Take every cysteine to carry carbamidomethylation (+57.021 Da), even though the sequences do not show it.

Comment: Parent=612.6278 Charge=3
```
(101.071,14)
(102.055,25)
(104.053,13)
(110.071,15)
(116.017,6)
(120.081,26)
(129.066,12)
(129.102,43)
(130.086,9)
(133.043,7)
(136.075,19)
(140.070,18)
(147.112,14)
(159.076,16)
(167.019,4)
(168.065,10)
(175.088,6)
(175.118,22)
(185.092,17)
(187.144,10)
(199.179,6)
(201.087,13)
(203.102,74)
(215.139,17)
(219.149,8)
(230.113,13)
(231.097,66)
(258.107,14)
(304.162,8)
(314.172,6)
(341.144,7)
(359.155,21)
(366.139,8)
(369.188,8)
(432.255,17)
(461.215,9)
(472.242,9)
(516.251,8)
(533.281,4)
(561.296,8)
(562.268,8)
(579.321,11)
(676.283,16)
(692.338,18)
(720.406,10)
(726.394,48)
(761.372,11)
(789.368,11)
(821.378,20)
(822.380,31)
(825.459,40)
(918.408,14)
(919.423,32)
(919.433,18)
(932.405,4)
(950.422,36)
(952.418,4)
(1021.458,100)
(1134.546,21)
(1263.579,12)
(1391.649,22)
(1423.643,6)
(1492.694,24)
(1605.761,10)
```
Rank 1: TEITGAEIAEEMEKER (0.99)
PTMs: none | Calculated mass: 1834.8619 Da | Bonds covered: 13 of 15 | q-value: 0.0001 | Source protein: Arf-GAP with SH3 domain, ANK repeat and PH domain-containing protein 1 (ASAP1, Q9ULH1) | Protein's organism: Homo sapiens | Measured neutral mass: 1834.862 Da
Fragment ions:
- y(1) +R, 175.12
- y(2) +E, 304.16
- y(3) +K, 432.26
- y(4) +E, 561.30
- y(5) +M, 692.34
- y(6) +E, 821.38
- y(7) +E, 950.42
- y(8) +A, 1021.46
- y(9) +I, 1134.55
- y(10) +E, 1263.58
- y(12) +GA, 1391.65
- y(13) +T, 1492.69
- y(14) +I, 1605.76
- b(2) +TE, 231.10
- y(7)-18, 932.41
- b(15)-18^2, 822.38
- a(2), 203.10
- internal GA-28, 101.07
- internal GA, 129.07
- internal TG, 159.08
- internal IT-28, 187.14
- internal AE, 201.09
- internal IT, 215.14
- internal TGA, 230.11
- internal GAE, 258.11
- internal AEI, 314.17
- internal TGAE, 359.16
- imm E, 102.06
- imm M, 104.05

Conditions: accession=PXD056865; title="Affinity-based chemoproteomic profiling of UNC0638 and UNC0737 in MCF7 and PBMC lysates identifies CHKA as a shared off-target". The analysed material came from Homo sapiens. Experimental condition: strain: peripheral blood mononuclear cells; material: whole cell lysate; extract: affinity pull-down on immobilised UNC0965 (biotinylated UNC0638). Digestion protease: trypsin. The experiment used Q Exactive as its mass spectrometer. Multiply charged fragments may be listed at their singly charged m/z, since the data were charge-deconvoluted.